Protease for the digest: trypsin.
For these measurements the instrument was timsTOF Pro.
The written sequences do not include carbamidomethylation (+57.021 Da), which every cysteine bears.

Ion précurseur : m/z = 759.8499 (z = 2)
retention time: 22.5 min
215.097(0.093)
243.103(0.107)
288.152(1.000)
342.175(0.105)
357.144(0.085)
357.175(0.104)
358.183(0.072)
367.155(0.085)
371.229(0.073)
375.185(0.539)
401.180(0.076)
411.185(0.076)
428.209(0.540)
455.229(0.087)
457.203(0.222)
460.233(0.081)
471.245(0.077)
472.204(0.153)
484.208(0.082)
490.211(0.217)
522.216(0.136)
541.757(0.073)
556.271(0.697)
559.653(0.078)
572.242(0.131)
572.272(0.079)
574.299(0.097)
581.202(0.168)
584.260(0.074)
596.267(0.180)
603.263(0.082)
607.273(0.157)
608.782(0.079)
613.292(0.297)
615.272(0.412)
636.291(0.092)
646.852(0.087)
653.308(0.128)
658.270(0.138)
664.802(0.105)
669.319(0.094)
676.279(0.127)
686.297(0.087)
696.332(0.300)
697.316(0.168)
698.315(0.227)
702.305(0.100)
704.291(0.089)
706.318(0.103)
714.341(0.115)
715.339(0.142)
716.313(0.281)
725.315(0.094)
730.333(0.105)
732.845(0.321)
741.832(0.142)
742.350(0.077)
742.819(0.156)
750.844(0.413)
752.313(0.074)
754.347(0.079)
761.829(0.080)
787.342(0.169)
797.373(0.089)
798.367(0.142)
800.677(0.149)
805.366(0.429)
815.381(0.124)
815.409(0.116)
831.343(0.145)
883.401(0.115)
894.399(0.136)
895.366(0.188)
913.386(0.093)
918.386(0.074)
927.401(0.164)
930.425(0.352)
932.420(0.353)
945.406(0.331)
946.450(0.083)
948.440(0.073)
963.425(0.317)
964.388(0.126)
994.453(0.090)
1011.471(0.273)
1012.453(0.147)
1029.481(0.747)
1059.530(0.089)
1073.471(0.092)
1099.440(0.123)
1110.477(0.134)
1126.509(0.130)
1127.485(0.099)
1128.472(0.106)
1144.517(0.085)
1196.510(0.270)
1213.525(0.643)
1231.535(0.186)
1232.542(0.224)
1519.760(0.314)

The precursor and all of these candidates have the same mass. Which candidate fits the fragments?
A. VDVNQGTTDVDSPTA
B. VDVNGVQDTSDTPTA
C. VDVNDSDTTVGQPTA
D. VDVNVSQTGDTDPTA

(A)
Count of matched b and y ions: 14 for A, 3 for B, 3 for C and 4 for D.

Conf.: very high, 99%
Fragment matches: 288.15 = y(3), 375.19 = y(4), 490.21 = y(5), 805.37 = y(8), 963.43 = y(10), 428.21 = b(4), 556.27 = b(5), 613.29 = b(6), 714.34 = b(7), 815.38 = b(8), 930.43 = b(9), 1029.48 = b(10), 1144.52 = b(11), 1231.54 = b(12), 357.18 = y(4)-H2O, 472.20 = y(5)-H2O, 686.30 = y(7)-H2O, 787.34 = y(8)-H2O, 945.41 = y(10)-H2O, 1073.47 = y(11)-H2O, 411.19 = b(4)-NH3, 596.27 = b(6)-NH3, 696.33 = b(7)-H2O, 697.32 = b(7)-NH3, 797.37 = b(8)-H2O, 798.37 = b(8)-NH3, 913.39 = b(9)-NH3, 1011.47 = b(10)-H2O, 1012.45 = b(10)-NH3, 1126.51 = b(11)-H2O, 1127.49 = b(11)-NH3, 1213.53 = b(12)-H2O, 750.84 = parent-H2O++, 342.18 = VNQ internal, 457.20 = DVNQ internal, 1232.54 = b(12) 13C